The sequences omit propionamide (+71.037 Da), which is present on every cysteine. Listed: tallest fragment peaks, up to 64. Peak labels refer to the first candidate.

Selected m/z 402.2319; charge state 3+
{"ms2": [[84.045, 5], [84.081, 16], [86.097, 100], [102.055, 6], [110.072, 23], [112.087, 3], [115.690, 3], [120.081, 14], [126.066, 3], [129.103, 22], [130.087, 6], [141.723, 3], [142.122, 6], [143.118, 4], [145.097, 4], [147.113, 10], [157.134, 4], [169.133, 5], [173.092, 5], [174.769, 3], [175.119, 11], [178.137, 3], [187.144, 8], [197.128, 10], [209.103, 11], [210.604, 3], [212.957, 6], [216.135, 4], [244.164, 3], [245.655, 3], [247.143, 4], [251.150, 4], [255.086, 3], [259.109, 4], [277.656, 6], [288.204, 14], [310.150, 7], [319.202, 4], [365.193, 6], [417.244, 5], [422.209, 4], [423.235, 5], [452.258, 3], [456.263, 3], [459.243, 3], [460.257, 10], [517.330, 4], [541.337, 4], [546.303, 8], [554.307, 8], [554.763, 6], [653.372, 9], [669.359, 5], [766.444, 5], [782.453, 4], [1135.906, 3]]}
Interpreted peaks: 175.119: y(1); 288.204: y(2); 417.244: y(3); 554.307: y(4); 277.656: y(4)^2; 653.372: y(5); 766.444: y(6); 460.257: y(7)^2; 546.303: y(9)^2; 459.243: b(8)^2; 197.128: b(2)-H2O; 187.144: a(2); 145.097: int(TA-CO); 173.092: int(TA); 84.045: imm E-H2O; 86.097: imm L/I; 102.055: imm E; 110.072: imm H; 112.087: imm R-NH3
What it could be:
  ITAH(+15.99)LVHELR | 35%

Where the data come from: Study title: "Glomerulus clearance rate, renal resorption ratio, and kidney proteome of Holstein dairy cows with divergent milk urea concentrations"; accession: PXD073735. Sample species: Bos taurus. Conditions of this sample: strain: German Holstein; material: kidney cortex and medulla; medium: total mixed ration, 15% crude protein. Peptides were produced with trypsin as the protease. Spectra were acquired on Q Exactive HF.